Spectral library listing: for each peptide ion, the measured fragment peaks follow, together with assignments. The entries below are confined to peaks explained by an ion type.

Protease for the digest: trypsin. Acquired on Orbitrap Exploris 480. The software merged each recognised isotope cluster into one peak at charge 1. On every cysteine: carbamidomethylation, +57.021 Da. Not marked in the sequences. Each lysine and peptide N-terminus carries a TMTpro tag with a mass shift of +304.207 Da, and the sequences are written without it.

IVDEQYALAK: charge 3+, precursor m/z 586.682
```
136.0752=100% immonium Y
245.0762=7% internal DE
305.2136=8% cleaved tag
390.3025=8% a1+
418.2976=26% b1+
451.3190=50% y1+
517.3663=20% b2+
522.3550=46% y2+
632.3925=46% b3+
635.4399=12% y3+
706.4764=7% y4+
761.4344=27% b4+
861.4965=5% a5+
871.4838=4% b5-H2O+
889.4923=64% b5+
1052.5619=3% b6+
```
Estimated confidence: 99%